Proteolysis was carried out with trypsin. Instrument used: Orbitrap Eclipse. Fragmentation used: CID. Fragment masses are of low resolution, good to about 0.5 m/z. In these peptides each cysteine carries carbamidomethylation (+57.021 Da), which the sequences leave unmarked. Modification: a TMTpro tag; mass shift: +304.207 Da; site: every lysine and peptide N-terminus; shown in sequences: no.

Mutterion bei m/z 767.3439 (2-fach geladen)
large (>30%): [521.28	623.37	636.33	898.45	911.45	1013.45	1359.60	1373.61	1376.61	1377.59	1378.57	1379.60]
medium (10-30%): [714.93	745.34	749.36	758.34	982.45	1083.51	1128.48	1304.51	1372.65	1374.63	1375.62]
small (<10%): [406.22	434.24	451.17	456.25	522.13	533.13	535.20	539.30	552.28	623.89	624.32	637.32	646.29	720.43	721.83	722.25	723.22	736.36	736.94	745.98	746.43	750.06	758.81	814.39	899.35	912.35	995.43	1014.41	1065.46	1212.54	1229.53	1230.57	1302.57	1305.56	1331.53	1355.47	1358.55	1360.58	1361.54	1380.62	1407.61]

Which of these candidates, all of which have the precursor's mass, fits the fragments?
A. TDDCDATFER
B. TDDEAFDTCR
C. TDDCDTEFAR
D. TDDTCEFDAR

The answer is TDDCDATFER, option A.

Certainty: 0.99
Peak identities:
623.37,y5
911.45,b5
898.45,y7
636.33,b3
1013.45,y8
1359.60,b9
521.28,b2
758.34,p-H2O^2
1128.48,y9
1083.51,b7
982.45,b6
1065.46,b7-H2O
1014.41,y8 isotope
899.35,y7 isotope
406.22,b1
1230.57,b8
912.35,b5 isotope
1360.58,b9 isotope
434.24,y3-NH3
552.28,y4
535.20,y4-NH3
995.43,y8-H2O
1212.54,b8-H2O
720.43,y6-H2O
637.32,b3 isotope
522.13,b2 isotope
451.17,y3